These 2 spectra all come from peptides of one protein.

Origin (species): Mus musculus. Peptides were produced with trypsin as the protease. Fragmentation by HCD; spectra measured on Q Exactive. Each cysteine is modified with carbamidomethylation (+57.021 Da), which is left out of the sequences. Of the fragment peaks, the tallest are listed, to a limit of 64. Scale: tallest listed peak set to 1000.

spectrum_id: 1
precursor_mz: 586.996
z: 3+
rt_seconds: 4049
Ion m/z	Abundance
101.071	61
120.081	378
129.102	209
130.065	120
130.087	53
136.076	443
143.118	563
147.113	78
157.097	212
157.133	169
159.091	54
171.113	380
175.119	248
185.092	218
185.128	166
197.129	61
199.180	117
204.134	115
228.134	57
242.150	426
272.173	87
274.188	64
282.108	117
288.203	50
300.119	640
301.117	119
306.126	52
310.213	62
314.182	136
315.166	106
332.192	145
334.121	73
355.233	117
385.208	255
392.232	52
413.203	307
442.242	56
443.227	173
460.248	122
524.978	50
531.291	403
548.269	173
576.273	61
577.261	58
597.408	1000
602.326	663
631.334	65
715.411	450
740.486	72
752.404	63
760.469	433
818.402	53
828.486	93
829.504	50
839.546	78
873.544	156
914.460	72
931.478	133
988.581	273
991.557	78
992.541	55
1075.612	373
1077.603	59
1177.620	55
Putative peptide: GLALLNGEYLLAAQQGK (confident)
Peaks accounted for:
| m/z | ion |
|---|---|
| 602.326 | y(6) |
| 143.118 | a(2) |
| 715.411 | y(7) |
| 136.076 | Y immonium |
| 242.150 | b(3) |
| 531.291 | y(5) |
| 171.113 | b(2) |
| 129.102 | y(1)-H2O |
| 443.227 | y(4)-NH3 |
| 332.192 | y(3) |
| 314.182 | y(3)-H2O |
| 931.478 | b(9) |
| 460.248 | y(4) |
| 355.233 | b(4) |
| 204.134 | y(2) |
| 315.166 | y(3)-NH3 |
| 828.486 | y(8) |
| 991.557 | y(9) |
| 147.113 | y(1) |
| 914.460 | b(9)-NH3 |
| 101.071 | Q immonium |
| 442.242 | y(4)-H2O |
| 1177.620 | y(11) |
| 130.087 | y(1)-NH3 |

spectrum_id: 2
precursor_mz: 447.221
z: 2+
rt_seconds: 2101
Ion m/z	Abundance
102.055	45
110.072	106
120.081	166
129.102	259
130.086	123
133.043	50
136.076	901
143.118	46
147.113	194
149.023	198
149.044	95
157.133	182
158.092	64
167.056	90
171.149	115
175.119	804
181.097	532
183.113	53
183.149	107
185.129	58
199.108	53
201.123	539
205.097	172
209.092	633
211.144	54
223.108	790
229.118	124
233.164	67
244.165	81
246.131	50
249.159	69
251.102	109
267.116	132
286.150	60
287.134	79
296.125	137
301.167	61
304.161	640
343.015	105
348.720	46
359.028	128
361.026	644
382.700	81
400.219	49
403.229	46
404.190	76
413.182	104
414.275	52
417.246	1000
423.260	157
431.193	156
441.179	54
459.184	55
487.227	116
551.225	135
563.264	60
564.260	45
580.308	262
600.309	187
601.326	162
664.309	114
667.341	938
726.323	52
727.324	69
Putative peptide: EPSYLER (confident)
Peaks accounted for:
| m/z | ion |
|---|---|
| 417.246 | y(3) |
| 667.341 | y(5) |
| 136.076 | Y immonium |
| 175.119 | y(1) |
| 223.108 | internal-SY-CO |
| 304.161 | y(2) |
| 209.092 | b(2)-H2O |
| 580.308 | y(4) |
| 296.125 | b(3)-H2O |
| 251.102 | internal-SY |
| 382.700 | y(6)++ |
| 287.134 | y(2)-NH3 |
| 158.092 | y(1)-NH3 |
| 286.150 | y(2)-H2O |
| 459.184 | b(4)-H2O |
| 199.108 | a(2) |
| 400.219 | y(3)-NH3 |
| 102.055 | a(1) |

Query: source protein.
WD repeat-containing protein 18 (Wdr18, Q4VBE8).

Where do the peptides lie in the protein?
GLALLNGEYLLAAQQGK (43-59), EPSYLER (369-375).

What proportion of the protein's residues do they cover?
They account for 24 of the protein's 431 residues (6%).